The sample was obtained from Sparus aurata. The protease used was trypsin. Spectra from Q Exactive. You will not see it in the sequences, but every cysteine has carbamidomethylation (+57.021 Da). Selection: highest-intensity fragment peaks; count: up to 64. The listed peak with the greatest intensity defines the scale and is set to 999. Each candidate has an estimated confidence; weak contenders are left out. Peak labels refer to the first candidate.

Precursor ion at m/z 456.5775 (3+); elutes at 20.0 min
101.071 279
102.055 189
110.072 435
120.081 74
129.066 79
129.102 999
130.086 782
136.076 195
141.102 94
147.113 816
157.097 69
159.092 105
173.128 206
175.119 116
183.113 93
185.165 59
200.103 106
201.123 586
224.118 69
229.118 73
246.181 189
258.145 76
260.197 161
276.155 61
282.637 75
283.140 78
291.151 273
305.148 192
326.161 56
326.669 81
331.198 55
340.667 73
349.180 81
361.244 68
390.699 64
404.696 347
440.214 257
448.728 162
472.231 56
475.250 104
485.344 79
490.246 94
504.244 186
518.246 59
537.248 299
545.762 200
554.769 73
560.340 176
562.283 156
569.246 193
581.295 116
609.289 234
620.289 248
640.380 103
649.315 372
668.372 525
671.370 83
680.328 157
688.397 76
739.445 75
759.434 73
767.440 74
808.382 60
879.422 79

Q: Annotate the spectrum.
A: {"101.071": "immonium Q", "102.055": "immonium E", "110.072": "immonium H", "129.102": "y_1-H2O+", "130.086": "y_1-NH3+", "147.113": "y_1+", "159.092": "immonium W", "200.103": "int AQ", "260.197": "y_2+", "305.148": "b_4++", "326.161": "b_2-NH3+", "340.667": "b_5++", "361.244": "y_3+", "404.696": "b_6++", "440.214": "b_7++", "472.231": "b_3+", "504.244": "b_8++", "545.762": "b_9-H2O++", "554.769": "b_9++", "560.340": "y_5+", "581.295": "a_4+", "609.289": "b_4+", "671.370": "y_6-NH3+", "680.328": "b_5+", "688.397": "y_6+", "759.434": "y_7+", "808.382": "b_6+", "879.422": "b_7+"}

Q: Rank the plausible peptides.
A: WREHAQAQTLK [confident, 99%]

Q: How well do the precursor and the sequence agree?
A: The calculated m/z is 456.5775, so the error is +0.1 ppm.

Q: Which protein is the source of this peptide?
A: Translocating chain-associated membrane protein (TRAM1L1, A0A671Y989), residues 324 to 334.